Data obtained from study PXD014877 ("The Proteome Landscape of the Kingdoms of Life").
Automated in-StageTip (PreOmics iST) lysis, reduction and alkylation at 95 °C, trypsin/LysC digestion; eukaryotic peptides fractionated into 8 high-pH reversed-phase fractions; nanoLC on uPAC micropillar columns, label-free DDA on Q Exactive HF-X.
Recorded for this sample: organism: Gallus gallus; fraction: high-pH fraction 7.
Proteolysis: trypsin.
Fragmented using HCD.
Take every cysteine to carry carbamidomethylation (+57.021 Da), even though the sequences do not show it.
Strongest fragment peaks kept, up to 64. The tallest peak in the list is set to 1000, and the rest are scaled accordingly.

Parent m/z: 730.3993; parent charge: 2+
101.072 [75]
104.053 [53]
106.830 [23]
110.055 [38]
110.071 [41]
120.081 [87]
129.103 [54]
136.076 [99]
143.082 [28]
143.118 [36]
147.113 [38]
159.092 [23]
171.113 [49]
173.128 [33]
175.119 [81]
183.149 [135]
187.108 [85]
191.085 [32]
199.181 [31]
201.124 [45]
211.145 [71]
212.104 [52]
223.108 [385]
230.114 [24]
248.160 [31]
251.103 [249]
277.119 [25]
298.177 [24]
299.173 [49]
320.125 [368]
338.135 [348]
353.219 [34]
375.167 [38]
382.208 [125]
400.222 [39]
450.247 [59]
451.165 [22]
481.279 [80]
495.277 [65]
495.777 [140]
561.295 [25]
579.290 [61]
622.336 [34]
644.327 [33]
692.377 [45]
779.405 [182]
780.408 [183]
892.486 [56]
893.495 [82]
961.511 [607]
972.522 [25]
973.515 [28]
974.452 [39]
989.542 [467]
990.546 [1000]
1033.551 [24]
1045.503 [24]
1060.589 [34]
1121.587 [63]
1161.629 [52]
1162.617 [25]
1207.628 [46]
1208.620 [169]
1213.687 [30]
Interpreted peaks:
m/z 175.12: y1 +R
m/z 622.34: y5
m/z 961.51: y8 +PLE
m/z 1060.59: y9 +V
m/z 1161.63: y10 +T
m/z 171.11: b2 +GL
m/z 299.17: b3 +Q
m/z 400.22: b4 +T
m/z 382.21: b4-H2O
m/z 481.28: b5-H2O
m/z 143.12: a2
m/z 101.07: Imm-Q
m/z 120.08: Imm-F
Ranking: {"GLQTVPLESFVNR": "confident"}
PTMs: none; Theoretical neutral mass: 1458.7831 Da; Precursor error: +0.7 ppm; Intensity explained: 20%; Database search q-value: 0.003; Observed mass: 1458.784 Da